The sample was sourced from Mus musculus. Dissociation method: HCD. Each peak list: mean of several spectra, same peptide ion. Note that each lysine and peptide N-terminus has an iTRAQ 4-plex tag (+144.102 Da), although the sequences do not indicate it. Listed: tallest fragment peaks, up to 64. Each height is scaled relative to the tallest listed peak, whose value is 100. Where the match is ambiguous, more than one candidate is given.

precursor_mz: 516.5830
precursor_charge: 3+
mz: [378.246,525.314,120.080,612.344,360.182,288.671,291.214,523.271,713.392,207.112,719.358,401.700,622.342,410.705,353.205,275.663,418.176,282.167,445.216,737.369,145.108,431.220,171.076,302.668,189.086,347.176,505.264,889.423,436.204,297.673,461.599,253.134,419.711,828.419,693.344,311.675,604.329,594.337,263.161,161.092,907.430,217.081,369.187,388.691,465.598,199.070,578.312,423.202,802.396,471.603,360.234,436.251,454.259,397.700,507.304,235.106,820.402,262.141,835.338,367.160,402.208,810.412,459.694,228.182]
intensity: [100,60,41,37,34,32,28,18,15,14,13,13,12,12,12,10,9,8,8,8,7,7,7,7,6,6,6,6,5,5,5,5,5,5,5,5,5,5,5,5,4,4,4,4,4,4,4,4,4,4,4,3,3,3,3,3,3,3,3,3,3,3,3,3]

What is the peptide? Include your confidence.
HATS[+79.9663]VDTSFSK
Chance of being right: 90%
Not ruled out: HAT[+79.9663]SVDTSFSK, probability 10%
The fragments leave the site open.

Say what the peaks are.
imm(F) 120.080; cleaved tag 145.108; TS-CO internal 161.092; TS-H2O internal 171.076; TS internal 189.086; DT-H2O internal 199.070; SF-CO internal 207.112; DT internal 217.081; SF internal 235.106; b4-H3PO4++ 262.141; y3++ 263.161; b1 282.167; y1 291.214; y4-H2O++ 297.673; b5-H3PO4++ 311.675; b2 353.205; y2-H2O 360.234; b6-H3PO4++ 369.187; y2 378.246; b6++ 418.176; b7-H3PO4++ 419.711; b7-H2O++ 459.694; y3-H2O 507.304; b4-H3PO4 523.271; y3 525.314; y4-H2O 594.337; y4 612.344; b5-H3PO4 622.342; y5 713.392; b6-H3PO4 737.369; y6-H2O 810.412; y6 828.419; b6 835.338

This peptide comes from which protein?
Dedicator of cytokinesis protein 10 (Dock10, Q8BZN6), residues 1254 to 1264.

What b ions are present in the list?
b1, b2 and b6.

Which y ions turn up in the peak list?
y1, y2, y3, y4, y5 and y6.

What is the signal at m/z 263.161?
The peak at m/z 263.161 belongs to y3++, i.e. the last 3 residues (FSK), charge 2+.